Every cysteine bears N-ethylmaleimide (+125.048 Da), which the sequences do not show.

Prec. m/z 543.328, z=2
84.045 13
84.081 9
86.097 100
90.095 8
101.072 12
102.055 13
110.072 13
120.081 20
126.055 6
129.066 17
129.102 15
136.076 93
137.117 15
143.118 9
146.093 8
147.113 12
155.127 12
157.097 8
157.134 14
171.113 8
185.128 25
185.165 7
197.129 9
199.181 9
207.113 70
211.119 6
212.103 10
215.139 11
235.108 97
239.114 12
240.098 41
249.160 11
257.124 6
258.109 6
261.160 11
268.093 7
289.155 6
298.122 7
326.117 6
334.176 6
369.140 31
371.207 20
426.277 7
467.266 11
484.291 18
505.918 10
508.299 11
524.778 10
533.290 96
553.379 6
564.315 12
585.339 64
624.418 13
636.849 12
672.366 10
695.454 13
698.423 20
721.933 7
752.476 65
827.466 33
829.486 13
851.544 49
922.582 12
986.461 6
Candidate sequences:
* YAVGAAATILK[+8.0142] 99%
Mods: a heavy SILAC label on K11
Molecular formula: C44[13C]6H84N10[15N]2O14
Calculated monoisotopic mass: 1084.6372 Da
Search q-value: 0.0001
Protein: T-complex protein 1 subunit theta (CCT8, Q7K3J0)
Protein's organism: Drosophila melanogaster
Order taken from the database: A7-L10
Fragment annotation: 155.13 = y1, 553.38 = y5, 624.42 = y6, 695.45 = y7, 752.48 = y8, 851.54 = y9, 426.28 = y9(2+), 922.58 = y10, 235.11 = b2, 334.18 = b3, 137.12 = y1-H2O, 207.11 = a2, 101.07 = int(GA-CO), 129.07 = int(GA), 129.10 = int(VG-CO), 143.12 = int(AV-CO), 157.10 = int(VG), 171.11 = int(AV), 197.13 = int(TI-H2O), 215.14 = int(TI), 86.10 = imm. L/I, 136.08 = imm. Y

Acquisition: Taxon: Drosophila melanogaster. The sample: strain: S2R+; material: cells; silac mix: Hakai knockdown (heavy) vs lacZ control knockdown (light), forward. Protein cleavage by trypsin. The spectra come from Q Exactive Plus, and fragmentation was by HCD.